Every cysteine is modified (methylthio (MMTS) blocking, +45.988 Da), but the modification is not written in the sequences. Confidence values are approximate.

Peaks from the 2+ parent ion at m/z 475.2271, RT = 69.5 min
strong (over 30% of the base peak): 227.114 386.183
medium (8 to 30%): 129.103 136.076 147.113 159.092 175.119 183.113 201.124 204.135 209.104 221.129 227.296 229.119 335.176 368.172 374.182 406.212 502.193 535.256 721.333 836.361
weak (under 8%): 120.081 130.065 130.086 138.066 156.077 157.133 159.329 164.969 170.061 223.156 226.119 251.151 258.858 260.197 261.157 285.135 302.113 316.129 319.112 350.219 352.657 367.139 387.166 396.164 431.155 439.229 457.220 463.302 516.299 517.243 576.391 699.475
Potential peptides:
- LDWEAMGK 99%
Monoisotopic mass: 948.4375 Da
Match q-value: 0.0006
Order not fixed by the main ion series: none
Identified fragments: 129.103: y1-H2O; 130.086: y1-NH3; 147.113: y1; 159.092: immonium W; 201.124: a2; 204.135: y2; 229.119: b2; 335.176: y3; 352.657: y6-NH3++; 387.166: int. WEA; 406.212: y4; 431.155: int. DWE; 502.193: int. DWEA; 517.243: y5-H2O; 535.256: y5; 721.333: y6; 836.361: y7

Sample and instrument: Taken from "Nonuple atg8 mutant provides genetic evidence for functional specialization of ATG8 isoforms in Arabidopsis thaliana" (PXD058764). The biological material was derived from Arabidopsis thaliana. Recorded for this sample: strain: Col-0; material: seedlings, 7-day-old; extract: streptavidin pull-down of biotinylated proteins, on-bead trypsin digest. Digestion enzyme: trypsin. Spectra were recorded on Orbitrap Exploris 480 using HCD fragmentation.